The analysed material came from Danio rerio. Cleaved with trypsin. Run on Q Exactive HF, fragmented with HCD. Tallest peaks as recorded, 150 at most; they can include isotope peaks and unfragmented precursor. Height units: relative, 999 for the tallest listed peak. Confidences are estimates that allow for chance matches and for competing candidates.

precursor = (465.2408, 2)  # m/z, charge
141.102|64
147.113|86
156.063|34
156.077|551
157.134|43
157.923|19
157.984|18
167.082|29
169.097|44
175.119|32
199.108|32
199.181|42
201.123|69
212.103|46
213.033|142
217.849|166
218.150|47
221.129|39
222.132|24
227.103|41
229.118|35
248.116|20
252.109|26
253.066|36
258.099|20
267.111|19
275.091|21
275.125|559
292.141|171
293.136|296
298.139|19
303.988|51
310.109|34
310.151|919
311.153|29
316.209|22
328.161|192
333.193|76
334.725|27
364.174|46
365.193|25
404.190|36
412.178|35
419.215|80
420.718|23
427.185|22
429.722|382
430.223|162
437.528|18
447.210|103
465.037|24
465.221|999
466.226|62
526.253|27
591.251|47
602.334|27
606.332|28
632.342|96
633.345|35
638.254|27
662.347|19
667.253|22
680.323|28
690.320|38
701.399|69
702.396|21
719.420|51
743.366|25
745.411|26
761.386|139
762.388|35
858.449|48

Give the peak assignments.
a2 = 141.102, y1 = 147.113, b2 = 169.097, b3 = 298.139, y2 = 333.193, y7-H2O^2 = 420.718, y7^2 = 429.722, y7^2 M+1 = 430.223, y5 = 632.342, y5 M+1 = 633.345, y6-H2O = 743.366, y6 = 761.386, y6 M+1 = 762.388

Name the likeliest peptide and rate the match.
APEAEVWK [98%]

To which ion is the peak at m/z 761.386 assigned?
m/z: 761.386 | Ion: y6 | Description: the last 6 residues (EAEVWK), charge 1+